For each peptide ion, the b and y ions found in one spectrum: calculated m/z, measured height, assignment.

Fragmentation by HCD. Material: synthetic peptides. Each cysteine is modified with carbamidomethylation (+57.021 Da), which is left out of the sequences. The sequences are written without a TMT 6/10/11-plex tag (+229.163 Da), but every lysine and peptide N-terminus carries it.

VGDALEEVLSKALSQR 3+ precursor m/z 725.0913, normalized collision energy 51
(175.119, 35.0) [y1]
(303.178, 7.0) [y2]
(329.239, 18.0) [b1]
(386.260, 12.0) [b2]
(390.210, 9.0) [y3]
(501.287, 100.0) [b3]
(503.294, 9.0) [y4]
(572.324, 53.0) [b4]
(574.331, 11.0) [y5]
(685.408, 29.0) [b5]
(814.451, 27.0) [b6]
(943.493, 23.0) [b7]
(1018.621, 4.0) [y7]
(1042.562, 4.0) [b8]
(1131.705, 3.0) [y8]
(1155.646, 1.0) [b9]
(1230.773, 2.0) [y9]
(1359.816, 1.0) [y10]
(1488.858, 1.0) [y11]

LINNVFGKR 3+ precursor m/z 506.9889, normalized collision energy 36
(175.119, 38.9) [y1]
(295.203, 7.4) [y3++]
(343.254, 46.3) [b1]
(368.737, 9.3) [y4++]
(418.271, 5.6) [y5++]
(456.338, 31.5) [b2]
(475.293, 7.4) [y6++]
(532.314, 20.4) [y7++]
(570.381, 59.3) [b3]
(588.856, 53.7) [y8++]
(684.424, 100.0) [b4]
(736.467, 20.4) [y4]
(783.493, 27.8) [b5]
(835.535, 5.6) [y5]
(930.561, 5.6) [b6]
(949.578, 5.6) [y6]
(987.582, 3.7) [b7]
(1063.621, 11.1) [y7]
(1176.705, 3.7) [y8]

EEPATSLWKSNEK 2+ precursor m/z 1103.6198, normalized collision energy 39
(359.213, 79.0) [b1]
(376.276, 44.0) [y1]
(488.255, 100.0) [b2]
(505.318, 13.0) [y2]
(585.308, 16.0) [b3]
(619.361, 12.0) [y3]
(625.369, 4.0) [y6++]
(656.345, 20.0) [b4]
(706.393, 40.0) [y4]
(725.427, 3.0) [y8++]
(750.927, 5.0) [b9++]
(757.393, 15.0) [b5]
(775.951, 4.0) [y9++]
(844.425, 20.0) [b6]
(851.464, 6.0) [b11++]
(859.996, 17.0) [y11++]
(915.986, 5.0) [b12++]
(924.517, 5.0) [y12++]
(957.509, 15.0) [b7]
(1063.651, 20.0) [y5]
(1143.588, 6.0) [b8]
(1249.730, 12.0) [y6]
(1449.847, 4.0) [y8]
(1718.984, 4.0) [y11]

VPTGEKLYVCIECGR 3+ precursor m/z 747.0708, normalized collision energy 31
(175.119, 3.0) [y1]
(232.140, 1.0) [y2]
(329.239, 41.0) [b1]
(392.171, 8.0) [y3]
(521.214, 1.0) [y4]
(535.834, 5.0) [b6++]
(592.376, 6.0) [b7++]
(634.298, 2.0) [y5]
(673.908, 8.0) [b8++]
(713.403, 3.0) [b5]
(723.442, 8.0) [b9++]
(763.905, 7.0) [y10++]
(794.328, 5.0) [y6]
(803.457, 6.0) [b10++]
(856.937, 3.0) [y12++]
(859.999, 4.0) [b11++]
(893.397, 4.0) [y7]
(907.461, 2.0) [y13++]
(924.521, 11.0) [b12++]
(955.987, 100.0) [y14++]
(1004.536, 2.0) [b13++]
(1033.047, 4.0) [b14++]
(1056.460, 6.0) [y8]
(1169.544, 3.0) [y9]

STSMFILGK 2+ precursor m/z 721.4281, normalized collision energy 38
(317.202, 42.0) [b1]
(376.276, 37.0) [y1]
(418.250, 27.0) [b2]
(433.297, 100.0) [y2]
(505.282, 46.0) [b3]
(546.381, 81.0) [y3]
(636.322, 59.0) [b4]
(659.465, 36.0) [y4]
(783.391, 83.0) [b5]
(806.534, 28.0) [y5]
(896.475, 52.0) [b6]
(937.574, 11.0) [y6]
(1009.559, 23.0) [b7]
(1024.606, 12.0) [y7]
(1066.580, 8.0) [b8]
(1125.654, 11.0) [y8]

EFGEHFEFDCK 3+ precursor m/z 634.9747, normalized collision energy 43
(359.213, 17.0) [b1]
(376.276, 13.0) [y1]
(415.206, 36.0) [b5++]
(488.740, 2.0) [b6++]
(506.281, 11.0) [b2]
(536.306, 33.0) [y2]
(553.261, 2.0) [b7++]
(563.303, 26.0) [b3]
(651.333, 15.0) [y3]
(692.345, 100.0) [b4]
(798.402, 12.0) [y4]
(829.404, 9.0) [b5]
(927.444, 8.0) [y5]
(1074.513, 3.0) [y6]

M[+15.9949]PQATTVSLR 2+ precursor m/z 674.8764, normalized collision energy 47
(175.119, 100.0) [y1]
(288.203, 14.0) [y2]
(375.235, 12.0) [y3]
(377.206, 16.0) [b1]
(474.303, 12.0) [y4]
(575.351, 11.0) [y5]
(602.317, 4.0) [b3]
(673.354, 1.0) [b4]
(676.399, 5.0) [y6]
(747.436, 9.0) [y7]
(875.495, 5.0) [y8]
(972.547, 24.0) [y9]

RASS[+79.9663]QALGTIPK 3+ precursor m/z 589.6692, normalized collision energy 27
(237.168, 6.0) [y2++]
(376.276, 8.0) [y1]
(455.721, 22.0) [b6++]
(457.308, 3.0) [b2]
(473.328, 100.0) [y2]
(512.263, 32.0) [b7++]
(540.774, 12.0) [b8++]
(586.413, 6.0) [y3]
(591.297, 11.0) [b9++]
(647.840, 39.0) [b10++]
(687.460, 5.0) [y4]
(744.482, 20.0) [y5]
(928.603, 3.0) [y7]

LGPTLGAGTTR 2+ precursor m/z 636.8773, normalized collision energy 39
(175.119, 72.0) [y1]
(276.167, 8.0) [y2]
(343.254, 84.0) [b1]
(377.214, 4.0) [y3]
(400.276, 48.0) [b2]
(434.236, 8.0) [y4]
(505.273, 4.0) [y5]
(562.294, 24.0) [y6]
(598.376, 32.0) [b4]
(675.378, 12.0) [y7]
(711.460, 24.0) [b5]
(768.482, 32.0) [b6]
(776.426, 4.0) [y8]
(839.519, 20.0) [b7]
(873.479, 36.0) [y9]
(896.540, 20.0) [b8]
(930.500, 100.0) [y10]
(997.588, 8.0) [b9]